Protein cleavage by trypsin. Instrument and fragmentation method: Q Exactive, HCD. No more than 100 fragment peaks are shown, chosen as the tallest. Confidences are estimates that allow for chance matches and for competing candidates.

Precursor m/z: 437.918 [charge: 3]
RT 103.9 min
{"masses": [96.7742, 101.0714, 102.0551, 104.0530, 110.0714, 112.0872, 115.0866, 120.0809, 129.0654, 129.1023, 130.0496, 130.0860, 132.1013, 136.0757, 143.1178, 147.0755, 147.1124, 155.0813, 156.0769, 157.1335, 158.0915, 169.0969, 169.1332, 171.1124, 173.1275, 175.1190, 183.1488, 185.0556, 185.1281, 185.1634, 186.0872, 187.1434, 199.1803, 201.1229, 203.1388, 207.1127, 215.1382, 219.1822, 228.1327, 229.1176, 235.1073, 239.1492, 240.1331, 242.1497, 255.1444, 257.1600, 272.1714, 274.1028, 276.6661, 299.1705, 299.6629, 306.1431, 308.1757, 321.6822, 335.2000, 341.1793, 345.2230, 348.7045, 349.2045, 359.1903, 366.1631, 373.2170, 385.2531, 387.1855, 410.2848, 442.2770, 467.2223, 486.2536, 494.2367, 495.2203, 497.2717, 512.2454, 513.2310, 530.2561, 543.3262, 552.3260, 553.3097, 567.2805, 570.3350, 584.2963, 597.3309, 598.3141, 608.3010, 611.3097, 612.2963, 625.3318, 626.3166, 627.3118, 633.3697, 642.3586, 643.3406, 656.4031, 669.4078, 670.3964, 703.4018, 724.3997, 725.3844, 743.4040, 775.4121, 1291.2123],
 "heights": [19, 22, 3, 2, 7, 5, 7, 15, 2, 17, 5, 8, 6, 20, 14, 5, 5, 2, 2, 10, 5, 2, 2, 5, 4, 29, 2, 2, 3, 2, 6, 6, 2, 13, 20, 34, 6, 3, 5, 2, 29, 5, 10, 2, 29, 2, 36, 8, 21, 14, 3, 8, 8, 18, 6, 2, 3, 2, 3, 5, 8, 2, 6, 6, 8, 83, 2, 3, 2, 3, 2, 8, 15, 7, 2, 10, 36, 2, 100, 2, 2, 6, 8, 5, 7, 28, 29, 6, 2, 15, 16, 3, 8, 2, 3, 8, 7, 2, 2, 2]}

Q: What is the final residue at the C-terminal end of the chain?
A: Residue: arginine (R).

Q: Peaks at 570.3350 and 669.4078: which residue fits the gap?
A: The gap is 99.0728, which matches valine (V), residue mass 99.0684.

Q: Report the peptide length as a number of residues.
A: Its length is 12 residues.

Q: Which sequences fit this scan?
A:
1) QKTGDIVQGLPR | almost certain

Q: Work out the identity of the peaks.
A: y5 = 570.3350, y4 = 442.2770, y5-17 = 553.3097, y2 = 272.1714, b6-17 = 626.3166, y1 = 175.1190, y2-17 = 255.1444, b6-18 = 625.3318, a1 = 101.0714, b6 = 643.3406, b5-17 = 513.2310, b2-18^2+ = 120.0809, internal-GL-28 = 143.1178, internal-QGL = 299.1705, internal-DI-28 = 201.1229, b2-17 = 240.1331, y6 = 669.4078, b7-18 = 724.3997, internal-TGD = 274.1028, b5-18 = 512.2454, b5 = 530.2561, b7-17 = 725.3844, internal-TGDI = 387.1855, y3 = 385.2531, internal-QG = 186.0872, y1-17 = 158.0915, b2-18 = 239.1492, internal-VQ = 228.1327, Imm-R-17 = 112.0872, internal-GL = 171.1124, b3-17 = 341.1793, internal-DI = 229.1176, b2 = 257.1600

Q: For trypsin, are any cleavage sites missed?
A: The missed-cleavage count is 1, with no cut after K2.

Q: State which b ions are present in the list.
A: b2, b5 and b6.